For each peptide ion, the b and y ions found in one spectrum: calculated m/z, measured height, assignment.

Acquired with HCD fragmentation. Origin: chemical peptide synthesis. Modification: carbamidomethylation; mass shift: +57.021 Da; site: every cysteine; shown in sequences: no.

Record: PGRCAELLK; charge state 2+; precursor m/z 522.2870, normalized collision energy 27
147.113 869 y1
260.197 440 y2
271.629 10 b5^2
311.183 50 b3
336.150 190 b6^2
373.281 240 y3
392.692 969 b7^2
445.250 20 y7^2
449.234 430 b8^2
471.213 20 b4
473.761 50 y8^2
502.324 30 y4
542.250 50 b5
671.293 490 b6
733.391 40 y6
784.377 879 b7
897.461 999 b8
946.514 10 y8

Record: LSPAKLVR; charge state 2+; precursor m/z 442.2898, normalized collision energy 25
201.123 80 b2
342.232 999 y6^2
385.748 190 y7^2
387.271 30 y3
515.366 40 y4
586.404 40 y5
683.456 240 y6
770.488 20 y7

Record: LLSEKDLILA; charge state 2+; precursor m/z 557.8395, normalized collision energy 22
203.139 390 y2
227.175 270 b2
314.207 10 b3
316.223 10 y3
400.232 20 b7^2
456.774 120 b8^2
513.316 250 b9^2
672.429 20 y6
686.372 60 b6
799.456 210 b7
801.472 20 y7
888.504 460 y8
912.540 999 b8
1001.588 30 y9
1025.624 50 b9

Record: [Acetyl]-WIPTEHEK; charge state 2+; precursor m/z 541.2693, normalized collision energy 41
147.113 240 y1
276.155 200 y2
370.682 290 y6^2
413.214 779 y3
542.257 250 y4
643.305 390 y5
740.357 999 y6
853.441 60 y7

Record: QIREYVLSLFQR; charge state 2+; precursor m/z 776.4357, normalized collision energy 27
175.119 999 y1
242.150 110 b2
303.178 170 y2
398.251 210 b3
450.246 230 y3
495.274 160 b8^2
527.294 220 b4
563.330 110 y4
650.362 380 y5
655.864 360 y10^2
690.357 170 b5
763.446 480 y6
789.425 160 b6
862.515 340 y7
902.509 390 b7
989.541 210 b8
1025.578 410 y8
1102.625 589 b9
1154.620 509 y9
1249.694 360 b10
1377.753 649 b11

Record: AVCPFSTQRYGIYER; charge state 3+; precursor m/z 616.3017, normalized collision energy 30
171.113 70 b2
175.119 40 y1
331.143 70 b3
542.780 10 y8^2
593.304 50 y9^2
636.820 140 y10^2
637.330 80 y5
710.354 160 y11^2
758.881 999 y12^2
800.394 20 y6
838.896 480 y13^2

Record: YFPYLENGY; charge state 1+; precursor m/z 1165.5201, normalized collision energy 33
182.081 90 y1
239.103 170 y2
311.139 999 b2
353.146 410 y3
408.192 759 b3
482.188 110 y4
571.255 190 b4
595.272 200 y5
684.339 150 b5
758.336 80 y6
813.382 90 b6
855.388 859 y7
984.446 50 b8
1002.457 90 y8

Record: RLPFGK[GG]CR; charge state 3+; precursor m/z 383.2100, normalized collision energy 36
175.119 120 y1
270.192 999 b2
289.147 20 y3^2
335.150 250 y2
367.245 20 b3
514.314 40 b4
571.335 40 b5
577.287 280 y3
634.309 190 y4
781.377 40 y5